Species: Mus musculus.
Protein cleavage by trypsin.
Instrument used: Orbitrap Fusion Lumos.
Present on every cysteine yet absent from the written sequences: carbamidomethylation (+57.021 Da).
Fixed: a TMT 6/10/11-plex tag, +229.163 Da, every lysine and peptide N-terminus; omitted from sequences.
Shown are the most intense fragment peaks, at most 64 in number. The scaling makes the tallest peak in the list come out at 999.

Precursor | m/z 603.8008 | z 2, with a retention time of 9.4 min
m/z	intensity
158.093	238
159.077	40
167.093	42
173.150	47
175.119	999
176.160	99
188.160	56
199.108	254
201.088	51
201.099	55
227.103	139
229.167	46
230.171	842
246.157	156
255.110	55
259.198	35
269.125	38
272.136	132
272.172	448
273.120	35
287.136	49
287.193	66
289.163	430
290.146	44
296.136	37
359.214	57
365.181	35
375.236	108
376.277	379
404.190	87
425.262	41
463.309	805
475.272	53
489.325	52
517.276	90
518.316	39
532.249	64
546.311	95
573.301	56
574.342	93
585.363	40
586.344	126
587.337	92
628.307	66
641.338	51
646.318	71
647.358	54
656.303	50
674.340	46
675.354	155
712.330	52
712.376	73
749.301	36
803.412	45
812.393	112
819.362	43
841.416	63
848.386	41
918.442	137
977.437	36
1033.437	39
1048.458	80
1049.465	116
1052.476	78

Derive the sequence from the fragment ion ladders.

Neutral mass 1205.587 Da (precursor m/z 603.8008, 2+).

y series read C-terminus first; origin at water plus a proton (19.018):
y1 175.119: +156.101 = R
y2 289.163: +114.044 = N
y3 404.190: +115.027 = D
y4 532.249: +128.059 = Q
y ion 819.362: +287.113 = possibly T + W (order not shown)
Intact peptide (MH+) less the final y ion: 387.23 = possibly A + S, or G + T, after taking off the terminal +229.16 (order not shown)

b ladder (N-terminus first), start = proton (1.007):
b1 287.193: +286.186 = G with the terminal +229.16
b3 475.272: +188.079 = possibly G + M, or S + T (order not shown)
b4 546.311: +71.039 = A
b5 675.354: +129.043 = E
b6 803.412: +128.058 = Q
b7 918.442: +115.030 = D
Interval from the last b ion to the full peptide (MH+ less H2O): 270.14 = possibly N + R (order not shown)

Joining the ladders at b 287.193 and y 819.362: 101.05 = T
Joining the ladders at b 475.272 and y 819.362: 87.03 = S

Record: peptide GTSAEQDNR, matched; mass 1205.584 Da, calculated.

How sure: very high
Assignments: 175.119 [y1], 289.163 [y2], 404.190 [y3], 532.249 [y4], 819.362 [y7], 287.193 [b1], 475.272 [b3], 546.311 [b4], 675.354 [b5], 803.412 [b6], 918.442 [b7], 158.093 [y1-NH3], 272.136 [y2-NH3], 259.198 [a1], 518.316 [a4], 647.358 [a5], 230.171 [tag ion]